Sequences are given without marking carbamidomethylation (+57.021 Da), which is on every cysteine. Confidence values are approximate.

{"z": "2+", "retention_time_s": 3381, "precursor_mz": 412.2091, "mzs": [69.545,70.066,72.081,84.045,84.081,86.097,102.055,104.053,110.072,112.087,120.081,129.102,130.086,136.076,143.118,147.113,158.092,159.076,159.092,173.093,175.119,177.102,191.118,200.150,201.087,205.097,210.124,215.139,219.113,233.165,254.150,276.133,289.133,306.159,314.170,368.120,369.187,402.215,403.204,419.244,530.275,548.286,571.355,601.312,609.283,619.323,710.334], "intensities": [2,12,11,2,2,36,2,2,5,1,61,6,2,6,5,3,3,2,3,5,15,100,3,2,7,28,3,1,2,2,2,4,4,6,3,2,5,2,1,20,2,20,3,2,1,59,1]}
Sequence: GFAELMR [99%]
Monoisotopic mass: 822.4058 Da; Mass error: -2.6 ppm; Observed mass: 822.404 Da
Explained peaks:
y(1) +R 175.119
y(2) +M 306.159
y(3) +L 419.244
y(4) +E 548.286
y(5) +A 619.323
b(2) +GF 205.097
b(3) +A 276.133
y(1)-NH3 158.092
y(2)-NH3 289.133
y(3)-NH3 402.215
y(4)-H2O 530.275
y(5)-H2O 601.312
a(2) 177.102
prec-H2O++ 403.204
internal-AE-CO 173.093
internal-FA-CO 191.118
internal-AE 201.087
internal-FA 219.113
internal-AEL 314.170
Imm-E-H2O 84.045
Imm-L/I 86.097
Imm-E 102.055
Imm-M 104.053
Imm-R-NH3 112.087
Imm-F 120.081

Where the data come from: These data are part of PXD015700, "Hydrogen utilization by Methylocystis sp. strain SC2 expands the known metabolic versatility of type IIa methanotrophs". Taxonomy: Methylocystis hydrogenophila. The sample: strain: SC2; material: cells. The proteins underwent trypsin digestion. Instrument used: Q Exactive.